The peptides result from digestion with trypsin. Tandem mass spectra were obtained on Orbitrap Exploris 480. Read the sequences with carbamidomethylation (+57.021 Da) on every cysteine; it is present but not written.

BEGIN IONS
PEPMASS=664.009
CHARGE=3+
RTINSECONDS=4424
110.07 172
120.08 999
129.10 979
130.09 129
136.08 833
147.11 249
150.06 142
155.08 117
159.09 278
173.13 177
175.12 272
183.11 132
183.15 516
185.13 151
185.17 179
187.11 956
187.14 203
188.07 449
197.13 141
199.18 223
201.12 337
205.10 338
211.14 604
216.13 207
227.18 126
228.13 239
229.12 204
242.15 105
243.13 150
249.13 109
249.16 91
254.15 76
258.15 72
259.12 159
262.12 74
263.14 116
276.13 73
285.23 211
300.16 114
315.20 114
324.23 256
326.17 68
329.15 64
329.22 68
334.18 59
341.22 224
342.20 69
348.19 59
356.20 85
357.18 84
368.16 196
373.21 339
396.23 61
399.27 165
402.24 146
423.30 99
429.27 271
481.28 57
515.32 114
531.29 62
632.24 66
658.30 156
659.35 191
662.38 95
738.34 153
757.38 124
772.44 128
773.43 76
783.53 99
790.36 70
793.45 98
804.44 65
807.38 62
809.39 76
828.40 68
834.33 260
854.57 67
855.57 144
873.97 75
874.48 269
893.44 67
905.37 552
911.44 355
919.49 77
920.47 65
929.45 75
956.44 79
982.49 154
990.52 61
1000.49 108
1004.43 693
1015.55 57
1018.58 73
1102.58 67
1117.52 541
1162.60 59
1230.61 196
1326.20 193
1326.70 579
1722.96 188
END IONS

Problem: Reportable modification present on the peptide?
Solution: The answer is no.

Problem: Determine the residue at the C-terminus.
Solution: The residue is alanine (A).

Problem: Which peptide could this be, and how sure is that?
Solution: IGGSVEDVATAAEQFLSKPA (prob. 0.99)

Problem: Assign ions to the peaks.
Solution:
120.08,imm F
187.11,y2
228.13,b3
249.16,y5-H2O^2+
315.20,y3
329.15,internal-AEQ
329.22,internal-LSK
348.19,internal-FLS
396.23,b5-H2O
402.24,y4
515.32,y5
531.29,y10^2+
658.30,b7
662.38,y6
757.38,b8
772.44,y7-H2O
773.43,y7-NH3
828.40,b9
893.44,b18-H2O^2+
911.44,b10-H2O
919.49,y8
929.45,b10
982.49,b11-H2O
990.52,y9
1000.49,b11
1162.60,y11